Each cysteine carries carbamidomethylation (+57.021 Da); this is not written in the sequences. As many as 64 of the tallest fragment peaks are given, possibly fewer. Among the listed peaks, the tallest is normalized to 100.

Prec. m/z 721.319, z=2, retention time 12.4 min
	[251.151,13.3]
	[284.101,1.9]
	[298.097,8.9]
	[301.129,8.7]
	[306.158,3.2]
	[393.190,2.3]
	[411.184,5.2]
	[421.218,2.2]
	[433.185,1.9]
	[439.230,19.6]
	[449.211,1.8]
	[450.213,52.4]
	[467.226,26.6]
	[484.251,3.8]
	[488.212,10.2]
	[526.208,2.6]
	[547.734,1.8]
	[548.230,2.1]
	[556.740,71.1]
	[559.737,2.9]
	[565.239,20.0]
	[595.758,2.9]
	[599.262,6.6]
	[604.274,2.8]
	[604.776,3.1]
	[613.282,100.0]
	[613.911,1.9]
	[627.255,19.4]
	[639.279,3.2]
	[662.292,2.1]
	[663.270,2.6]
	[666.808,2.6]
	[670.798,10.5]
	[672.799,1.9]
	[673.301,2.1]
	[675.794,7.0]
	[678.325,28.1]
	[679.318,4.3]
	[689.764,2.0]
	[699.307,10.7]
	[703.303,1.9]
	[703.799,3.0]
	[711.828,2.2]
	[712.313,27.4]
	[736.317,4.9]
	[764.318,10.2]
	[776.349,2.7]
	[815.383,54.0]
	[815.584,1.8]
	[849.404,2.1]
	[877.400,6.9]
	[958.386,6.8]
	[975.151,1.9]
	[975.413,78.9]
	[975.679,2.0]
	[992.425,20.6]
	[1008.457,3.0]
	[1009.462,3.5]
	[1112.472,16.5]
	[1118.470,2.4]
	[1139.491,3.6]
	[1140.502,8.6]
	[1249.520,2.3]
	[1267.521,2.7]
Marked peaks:
306.158,y_2
393.190,y_3
450.213,y_4
565.239,y_5
678.325,y_6
815.383,y_7
975.413,y_8
488.212,y_8(2+)
1112.472,y_9
556.740,y_9(2+)
613.282,y_10(2+)
670.798,y_11(2+)
467.226,b_4
627.255,b_5
764.318,b_6
877.400,b_7
992.425,b_8
1267.521,b_11
433.185,y_4-17
958.386,y_8-17
547.734,y_9-18(2+)
548.230,y_9-17(2+)
604.274,y_10-18(2+)
449.211,b_4-18
1118.470,b_10-18
559.737,b_10-18(2+)
1249.520,b_11-18
439.230,a_4
599.262,a_5
736.317,a_6
849.404,a_7
712.313,p-18(2+)
251.151,int(LH)
298.097,int(HC)
526.208,int(DLHC)
604.776,y_10-18(2+) 13C
Matches:
- TDLHCHLDGSMR (very strong, 99%)
Chemical formula: C57H92N20O20S2
Share of listed intensity explained: 87%
Protein match: adenosine deaminase (add, Q1DC52)
Position in protein: 12-23
Species: Myxococcus xanthus
Neutral mass: 1440.623 Da
Order not shown by the fragments: none

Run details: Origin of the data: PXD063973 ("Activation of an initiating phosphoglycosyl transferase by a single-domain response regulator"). organism=Myxococcus xanthus DK 1622. Digestion was done with trypsin. For these measurements the instrument was Orbitrap Exploris 480 and fragmentation was done by HCD.